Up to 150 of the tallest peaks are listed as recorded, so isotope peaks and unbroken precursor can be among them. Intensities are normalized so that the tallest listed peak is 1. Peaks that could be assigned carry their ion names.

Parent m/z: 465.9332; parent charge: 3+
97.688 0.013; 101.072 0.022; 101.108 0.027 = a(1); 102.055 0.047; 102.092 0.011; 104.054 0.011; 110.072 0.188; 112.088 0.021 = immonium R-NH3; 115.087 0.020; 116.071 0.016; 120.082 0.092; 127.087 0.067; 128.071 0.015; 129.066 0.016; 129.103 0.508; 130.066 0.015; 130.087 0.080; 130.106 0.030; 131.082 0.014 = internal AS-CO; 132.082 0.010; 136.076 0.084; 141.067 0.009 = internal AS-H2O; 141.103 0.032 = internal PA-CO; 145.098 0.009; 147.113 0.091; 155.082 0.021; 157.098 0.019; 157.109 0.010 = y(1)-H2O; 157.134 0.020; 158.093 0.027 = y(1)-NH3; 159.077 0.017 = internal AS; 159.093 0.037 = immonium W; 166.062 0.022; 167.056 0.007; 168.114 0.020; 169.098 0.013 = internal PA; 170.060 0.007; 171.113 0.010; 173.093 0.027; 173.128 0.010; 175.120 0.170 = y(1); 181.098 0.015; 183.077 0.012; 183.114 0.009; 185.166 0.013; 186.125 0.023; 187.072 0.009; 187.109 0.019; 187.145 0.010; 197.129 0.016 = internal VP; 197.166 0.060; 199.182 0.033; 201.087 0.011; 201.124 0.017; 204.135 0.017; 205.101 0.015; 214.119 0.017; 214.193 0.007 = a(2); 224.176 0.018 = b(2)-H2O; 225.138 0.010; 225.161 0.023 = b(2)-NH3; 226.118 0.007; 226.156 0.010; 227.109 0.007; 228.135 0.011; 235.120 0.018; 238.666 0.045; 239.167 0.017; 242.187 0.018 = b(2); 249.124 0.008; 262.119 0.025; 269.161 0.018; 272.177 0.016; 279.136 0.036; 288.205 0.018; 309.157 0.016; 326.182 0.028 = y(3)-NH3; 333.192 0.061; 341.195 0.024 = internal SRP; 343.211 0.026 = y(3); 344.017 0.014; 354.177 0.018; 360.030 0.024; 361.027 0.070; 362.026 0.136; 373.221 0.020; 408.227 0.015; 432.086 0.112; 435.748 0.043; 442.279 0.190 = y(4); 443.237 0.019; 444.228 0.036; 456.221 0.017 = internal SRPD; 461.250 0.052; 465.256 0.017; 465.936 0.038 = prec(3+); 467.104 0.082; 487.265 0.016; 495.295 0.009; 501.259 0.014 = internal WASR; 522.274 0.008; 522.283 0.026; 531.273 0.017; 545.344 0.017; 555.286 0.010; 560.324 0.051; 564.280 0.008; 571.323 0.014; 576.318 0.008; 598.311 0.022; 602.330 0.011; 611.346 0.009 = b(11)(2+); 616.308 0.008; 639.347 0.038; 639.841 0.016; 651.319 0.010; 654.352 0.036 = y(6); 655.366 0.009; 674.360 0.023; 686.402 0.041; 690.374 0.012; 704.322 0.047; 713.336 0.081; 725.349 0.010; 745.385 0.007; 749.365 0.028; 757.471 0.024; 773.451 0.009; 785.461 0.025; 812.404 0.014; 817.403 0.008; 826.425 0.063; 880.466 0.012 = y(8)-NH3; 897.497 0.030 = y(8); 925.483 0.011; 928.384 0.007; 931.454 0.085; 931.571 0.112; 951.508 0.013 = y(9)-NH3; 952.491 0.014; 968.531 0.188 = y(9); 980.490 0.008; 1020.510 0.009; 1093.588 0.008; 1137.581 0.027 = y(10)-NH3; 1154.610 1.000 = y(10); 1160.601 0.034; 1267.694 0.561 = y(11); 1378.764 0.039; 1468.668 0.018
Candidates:
1. KLWASRPDVPAR - 0.99
Molecular formula: C63H102N20O16
Calculated monoisotopic mass: 1394.7783 Da
Cleavages seen: 8 of 11
Neutral mass: 1394.778 Da
Order taken from the database: S5-R6, P7-D8, P10-A11

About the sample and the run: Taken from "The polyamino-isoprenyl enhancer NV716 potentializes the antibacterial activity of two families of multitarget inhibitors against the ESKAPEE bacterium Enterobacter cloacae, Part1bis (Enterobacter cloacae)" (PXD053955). Origin (species): Enterobacter cloacae. Protease used: trypsin. The experiment used Q Exactive Plus as its mass spectrometer. Processing: isotope clusters collapsed and converted to charge 1; other peaks left as measured.